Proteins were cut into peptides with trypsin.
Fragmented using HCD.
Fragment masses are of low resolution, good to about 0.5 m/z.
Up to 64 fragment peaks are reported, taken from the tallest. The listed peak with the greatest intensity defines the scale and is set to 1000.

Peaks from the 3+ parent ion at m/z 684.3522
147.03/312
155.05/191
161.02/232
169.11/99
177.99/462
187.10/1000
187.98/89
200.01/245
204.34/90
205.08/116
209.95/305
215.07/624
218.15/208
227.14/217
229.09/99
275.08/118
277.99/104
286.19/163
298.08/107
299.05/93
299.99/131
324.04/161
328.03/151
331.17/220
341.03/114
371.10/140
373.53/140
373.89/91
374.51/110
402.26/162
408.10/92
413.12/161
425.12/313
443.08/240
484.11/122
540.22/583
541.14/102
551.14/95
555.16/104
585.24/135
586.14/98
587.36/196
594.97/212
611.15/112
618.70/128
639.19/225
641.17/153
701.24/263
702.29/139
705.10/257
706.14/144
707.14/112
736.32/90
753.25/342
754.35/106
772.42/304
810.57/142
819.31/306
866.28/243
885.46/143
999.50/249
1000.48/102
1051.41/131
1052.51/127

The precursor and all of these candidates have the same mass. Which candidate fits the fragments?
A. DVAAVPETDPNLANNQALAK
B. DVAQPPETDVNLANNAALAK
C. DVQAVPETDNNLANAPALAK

B: DVAQPPETDVNLANNAALAK. For the b and y ions, the match counts are 6 for A, 14 for B and 6 for C.

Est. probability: 0.99
Ion assignments:
147.03  y1 +K
218.15  y2 +A
331.17  y3 +L
402.26  y4 +A
587.36  y6 +NA
701.24  y7 +N
772.42  y8 +A
885.46  y9 +L
999.50  y10 +N
819.31  y16(2+)
215.07  b2 +DV
286.19  b3 +A
187.10  a2
702.29  y7 iso1
1000.48  y10 iso1